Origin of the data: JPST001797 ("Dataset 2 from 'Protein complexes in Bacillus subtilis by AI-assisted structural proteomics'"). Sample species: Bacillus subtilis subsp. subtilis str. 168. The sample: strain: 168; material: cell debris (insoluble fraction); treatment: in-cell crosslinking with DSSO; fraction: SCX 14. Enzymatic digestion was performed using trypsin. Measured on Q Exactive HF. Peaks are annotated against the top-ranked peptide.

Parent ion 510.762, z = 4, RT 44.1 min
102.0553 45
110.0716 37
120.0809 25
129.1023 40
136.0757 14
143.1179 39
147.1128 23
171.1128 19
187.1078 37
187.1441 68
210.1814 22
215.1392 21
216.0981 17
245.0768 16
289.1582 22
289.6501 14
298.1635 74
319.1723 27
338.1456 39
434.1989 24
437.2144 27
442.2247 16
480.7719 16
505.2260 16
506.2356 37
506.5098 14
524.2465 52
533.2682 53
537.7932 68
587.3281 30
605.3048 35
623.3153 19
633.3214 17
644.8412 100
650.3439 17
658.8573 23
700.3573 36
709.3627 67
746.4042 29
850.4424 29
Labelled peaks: 147.1128 is y1 +K | 505.2260 is y4 +DNE | 633.3214 is y5 +K | 746.4042 is y6 +I | 480.7719 is y8++ +TI | 537.7932 is y9++ +N | 587.3281 is y10++ +V | 644.8412 is y11++ +D | 709.3627 is y12++ +E | 338.1456 is b3 +AEH | 437.2144 is b4 +V | 524.2465 is b5 +S | 623.3153 is b6 +V | 434.1989 is b8++ +ED | 129.1023 is y1-H2O | 700.3573 is y12-H2O++ | 506.2356 is b5-H2O | 605.3048 is b6-H2O | 506.5098 is precursor-NH3++++ | 187.1078 is int VS | 187.1441 is int TI-CO | 215.1392 is int TI | 216.0981 is int NT | 245.0768 is int ED | 102.0553 is imm(E) | 110.0716 is imm(H)
Best candidate: AEHVSVEDVNTIIKDNEK
Chance of being right: 0.99
PTMs: none
Chemical formula: C86H142N24O33
Precursor neutral mass: 2039.019 Da
Order not fixed by the main ion series: A1-H3, T11-I12, D15-E17